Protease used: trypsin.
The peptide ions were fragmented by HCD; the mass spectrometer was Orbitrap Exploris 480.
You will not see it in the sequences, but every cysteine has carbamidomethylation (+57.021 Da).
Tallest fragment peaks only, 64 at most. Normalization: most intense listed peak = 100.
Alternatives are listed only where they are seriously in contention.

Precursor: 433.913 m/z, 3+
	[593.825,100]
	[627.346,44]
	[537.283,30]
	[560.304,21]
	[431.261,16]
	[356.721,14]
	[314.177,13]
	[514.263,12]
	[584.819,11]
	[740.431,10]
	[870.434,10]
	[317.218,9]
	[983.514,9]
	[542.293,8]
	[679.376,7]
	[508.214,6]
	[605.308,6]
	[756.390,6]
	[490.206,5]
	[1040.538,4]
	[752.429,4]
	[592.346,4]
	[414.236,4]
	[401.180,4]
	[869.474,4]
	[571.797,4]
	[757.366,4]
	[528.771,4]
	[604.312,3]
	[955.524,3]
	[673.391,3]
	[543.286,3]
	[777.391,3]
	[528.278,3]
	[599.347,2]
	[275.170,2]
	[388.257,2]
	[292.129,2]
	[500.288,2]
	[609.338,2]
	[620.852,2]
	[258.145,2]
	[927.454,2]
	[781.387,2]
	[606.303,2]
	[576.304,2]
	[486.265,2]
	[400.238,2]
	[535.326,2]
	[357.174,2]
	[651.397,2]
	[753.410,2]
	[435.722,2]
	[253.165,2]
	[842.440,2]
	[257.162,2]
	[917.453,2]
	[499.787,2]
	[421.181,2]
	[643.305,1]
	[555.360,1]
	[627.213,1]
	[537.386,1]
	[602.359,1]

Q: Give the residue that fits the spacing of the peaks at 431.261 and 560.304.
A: Taking the difference yields 129.043, in agreement with glutamate (E), residue mass 129.043.

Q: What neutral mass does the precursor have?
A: The value is 1298.717 Da, the product of (m/z − 1.00728) and 3.

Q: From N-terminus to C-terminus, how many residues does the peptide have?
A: A total of 11 residues.

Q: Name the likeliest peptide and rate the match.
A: ILREDIENLGK, 99%

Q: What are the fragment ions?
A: 314.177: b5^2+, 317.218: y3, 357.174: IEN internal, 401.180: RED internal, 414.236: y4-NH3, 431.261: y4, 514.263: LRED internal, 528.278: y9-H2O^2+, 528.771: y9-NH3^2+, 537.283: y9^2+, 542.293: y5-H2O, 560.304: y5, 584.819: y10-H2O^2+, 593.825: y10^2+, 599.347: a5, 609.338: b5-H2O, 627.346: b5, 673.391: y6, 740.431: b6, 869.474: b7, 917.453: y8, 955.524: a8, 983.514: b8

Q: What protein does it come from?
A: Large ribosomal subunit protein bL9 (rplI, Q1D289), residues 4 to 14.